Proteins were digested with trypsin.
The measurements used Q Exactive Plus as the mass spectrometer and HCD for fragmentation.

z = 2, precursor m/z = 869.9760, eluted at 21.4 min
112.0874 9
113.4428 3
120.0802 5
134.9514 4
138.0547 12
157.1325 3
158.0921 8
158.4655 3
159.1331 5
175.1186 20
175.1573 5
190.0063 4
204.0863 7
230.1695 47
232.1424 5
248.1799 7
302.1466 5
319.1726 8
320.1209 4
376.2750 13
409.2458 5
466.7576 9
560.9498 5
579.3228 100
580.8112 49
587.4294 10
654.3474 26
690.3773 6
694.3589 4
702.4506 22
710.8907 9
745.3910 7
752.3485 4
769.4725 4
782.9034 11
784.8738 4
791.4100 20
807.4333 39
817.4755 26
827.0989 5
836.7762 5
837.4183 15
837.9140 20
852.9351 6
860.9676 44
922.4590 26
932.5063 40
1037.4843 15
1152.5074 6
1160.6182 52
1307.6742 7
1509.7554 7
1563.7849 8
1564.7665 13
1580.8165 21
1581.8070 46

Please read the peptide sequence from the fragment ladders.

The 2+ precursor at m/z 869.9760 corresponds to a neutral mass of 1737.937 Da.

y series, read from the C-terminus, beginning at water plus a proton (19.018):
y1 175.1186: +156.1008 = R
y2 232.1424: +57.0238 = G
y3 319.1726: +87.0302 = S
y5 579.3228: +260.1502 = a gap that fits F + L/I (order open)
y6 694.3589: +115.0361 = D
y7 807.4333: +113.0744 = L/I
y8 922.4590: +115.0257 = D
y9 1037.4843: +115.0253 = D
y10 1152.5074: +115.0231 = D
From the end of the y ladder to the whole peptide (MH+): 586.44 = K(+229.16) with the terminal +229.16

b series, read from the N-terminus, starting from a proton (1.007):
b1 587.4294: +586.4221 = K(+229.16) with the terminal +229.16
b2 702.4506: +115.0212 = D
b3 817.4755: +115.0249 = D
b4 932.5063: +115.0308 = D
b6 1160.6182: +228.1119 = a gap that fits D + L/I, or E + V, or M + P (order open)
b7 1307.6742: +147.0560 = F

Joining the ladders at b 1307.6742 and y 319.1726: 113.11 = L/I

Record: peptide (tmt)-K(tmt)DDDLDFISGR, matched; mass 1737.930 Da, calculated. Note that the steps do not separate L from I.

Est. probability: 99%
Peak annotations:
175.1186	y_1
232.1424	y_2
319.1726	y_3
579.3228	y_5
694.3589	y_6
807.4333	y_7
922.4590	y_8
1037.4843	y_9
1152.5074	y_10
587.4294	b_1
702.4506	b_2
817.4755	b_3
932.5063	b_4
1160.6182	b_6
580.8112	b_6²⁺
1307.6742	b_7
654.3474	b_7²⁺
710.8907	b_8²⁺
782.9034	b_10²⁺
158.0921	y_1-NH3
302.1466	y_3-NH3
745.3910	b_9-H2O²⁺
860.9676	p-H2O²⁺
112.0874	imm. R-NH3
120.0802	imm. F
230.1695	cleaved tag